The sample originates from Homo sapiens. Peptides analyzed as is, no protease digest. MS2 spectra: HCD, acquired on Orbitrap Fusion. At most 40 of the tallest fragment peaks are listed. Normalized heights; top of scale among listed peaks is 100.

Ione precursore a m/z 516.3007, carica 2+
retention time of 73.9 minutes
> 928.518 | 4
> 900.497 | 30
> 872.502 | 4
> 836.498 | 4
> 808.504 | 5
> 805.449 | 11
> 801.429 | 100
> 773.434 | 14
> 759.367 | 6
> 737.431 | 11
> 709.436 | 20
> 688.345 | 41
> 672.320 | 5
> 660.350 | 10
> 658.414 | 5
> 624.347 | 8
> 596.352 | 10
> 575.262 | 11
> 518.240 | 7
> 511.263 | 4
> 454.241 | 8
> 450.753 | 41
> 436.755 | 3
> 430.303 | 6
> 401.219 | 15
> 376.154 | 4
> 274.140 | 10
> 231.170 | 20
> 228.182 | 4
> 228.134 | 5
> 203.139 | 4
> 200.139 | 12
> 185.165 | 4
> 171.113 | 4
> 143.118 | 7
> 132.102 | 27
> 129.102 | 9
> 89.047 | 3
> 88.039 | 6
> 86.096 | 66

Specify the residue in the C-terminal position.
It is leucine or isoleucine (L/I).

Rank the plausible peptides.
RVM(+15.99)DGLLVI - very strong, 99%

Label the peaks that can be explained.
immonium L/I 86.10
immonium D 88.04
y1 132.10
int. GL-CO 143.12
int. GL 171.11
a2 228.18
y2 231.17
b7^2 401.22
b8^2 450.75
b4-CH4SO 454.24
b5-CH4SO 511.26
b4 518.24
b5 575.26
b6-CH4SO 624.35
a6 660.35
b6 688.35
b7-CH4SO 737.43
a7 773.43
b7 801.43
b8-CH4SO 836.50
a8 872.50
b8 900.50

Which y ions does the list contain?
y1 and y2.